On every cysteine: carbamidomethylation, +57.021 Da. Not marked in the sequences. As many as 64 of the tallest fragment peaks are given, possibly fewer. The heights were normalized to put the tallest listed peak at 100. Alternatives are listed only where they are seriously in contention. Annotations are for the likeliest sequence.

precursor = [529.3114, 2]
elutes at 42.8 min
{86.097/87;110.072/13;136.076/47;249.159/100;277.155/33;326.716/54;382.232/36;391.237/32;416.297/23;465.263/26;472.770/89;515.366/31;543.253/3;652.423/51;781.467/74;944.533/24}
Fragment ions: [(416.297, "y3+"), (515.366, "y4+"), (652.423, "y5+"), (326.716, "y5++"), (781.467, "y6+"), (391.237, "y6++"), (944.533, "y7+"), (472.770, "y7++"), (277.155, "b2+"), (543.253, "b4+"), (382.232, "y6-H2O++"), (249.159, "a2+"), (86.097, "immonium L/I"), (110.072, "immonium H"), (136.076, "immonium Y")]
Suggested sequence: IYEHVLRK
Certainty: 99%
Mods: none
Calculated monoisotopic mass: 1056.6080 Da
Precursor error: +0.2 ppm
Matched intensity: 96%
Backbone bonds with an ion: 5 of 7
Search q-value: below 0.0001
Taxon: Pseudomonas putida
Precursor neutral mass: 1056.608 Da
Order not fixed by the main ion series: L6-K8

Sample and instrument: The biological material was derived from Pseudomonas putida KT2440. Conditions of this sample: strain: PaW85 (KT2440 isogenic); material: whole cells; genotype: wild type; medium: M9 glucose + casamino acids; time: mid-log phase. Protease for the digest: trypsin. The instrument used was LTQ Orbitrap XL.